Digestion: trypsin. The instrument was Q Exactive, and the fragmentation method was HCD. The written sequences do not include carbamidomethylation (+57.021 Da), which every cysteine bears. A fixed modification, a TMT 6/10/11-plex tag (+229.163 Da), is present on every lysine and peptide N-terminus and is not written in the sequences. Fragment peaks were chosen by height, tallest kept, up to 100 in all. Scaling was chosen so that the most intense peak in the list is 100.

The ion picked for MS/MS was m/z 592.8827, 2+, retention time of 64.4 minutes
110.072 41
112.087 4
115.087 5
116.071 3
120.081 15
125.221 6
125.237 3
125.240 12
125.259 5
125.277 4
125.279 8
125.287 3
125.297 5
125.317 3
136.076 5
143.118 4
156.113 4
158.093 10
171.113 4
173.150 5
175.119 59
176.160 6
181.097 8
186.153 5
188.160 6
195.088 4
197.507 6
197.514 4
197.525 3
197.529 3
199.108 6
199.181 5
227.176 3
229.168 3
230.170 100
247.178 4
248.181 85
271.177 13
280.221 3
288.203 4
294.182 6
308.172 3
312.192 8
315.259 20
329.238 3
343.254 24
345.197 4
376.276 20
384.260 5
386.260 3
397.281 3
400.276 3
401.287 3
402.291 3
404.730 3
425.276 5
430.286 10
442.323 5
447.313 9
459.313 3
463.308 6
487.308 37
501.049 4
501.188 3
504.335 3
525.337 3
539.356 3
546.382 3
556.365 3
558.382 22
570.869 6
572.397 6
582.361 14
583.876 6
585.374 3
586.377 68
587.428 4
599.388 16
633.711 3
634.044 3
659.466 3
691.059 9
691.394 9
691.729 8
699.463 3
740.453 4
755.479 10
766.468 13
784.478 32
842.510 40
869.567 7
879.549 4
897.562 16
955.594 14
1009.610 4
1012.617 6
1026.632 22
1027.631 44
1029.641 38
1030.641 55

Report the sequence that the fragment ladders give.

Converting the precursor at m/z 592.8827 (2+) to neutral mass gives 1183.751 Da.

Take water plus a proton (19.018) as the start and read the y series from the C-terminus:
y1 175.119: +156.101 = R
y2 288.203: +113.084 = L/I
y3 401.287: +113.084 = L/I
y5 599.388: +198.101 = a gap that could be P + T
y? 755.479: +156.091 = a gap that could be R, or G + V
y? 842.510: +87.031 = S
Remainder from the last y ion to MH+: 342.25 = L/I with the terminal +229.16

b ladder, starting at 1.007 for a proton, read from the N-terminus:
b1 343.254: +342.247 = L/I with the terminal +229.16
b2 430.286: +87.032 = S
b3 487.308: +57.022 = G
b4 586.377: +99.069 = V
b6 784.478: +198.101 = a gap that could be P + T
b7 897.562: +113.084 = L/I
What remains between the final b ion and the whole peptide (MH+, less water)? 269.19 = a gap that could be L/I + R

So far the sequence reads LSGV<gap 198.101>LLR, with masses in place of the unread parts. Mass does not tell L from I, so L stands for either.

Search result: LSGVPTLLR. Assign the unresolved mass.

198.101 Da is PT, whose residues add up to 198.100.
Whole peptide: calculated 1183.749 Da, measured 1183.751.

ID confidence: 0.99
Fragment assignments:
112.087,immonium R-NH3
158.093,y(1)-NH3
175.119,y(1)
230.170,whole tag
271.177,y(2)-NH3
288.203,y(2)
294.182,internal-PTL-H2O
312.192,internal-PTL
315.259,a(1)
343.254,b(1)
384.260,y(3)-NH3
401.287,y(3)
402.291,a(2)
425.276,internal-PTLL
430.286,b(2)
459.313,a(3)
487.308,b(3)
558.382,a(4)
582.361,y(5)-NH3
583.876,parent-H2O++
586.377,b(4)
599.388,y(5)
755.479,y(7)
766.468,b(6)-H2O
784.478,b(6)
842.510,y(8)
869.567,a(7)
879.549,b(7)-H2O
897.562,b(7)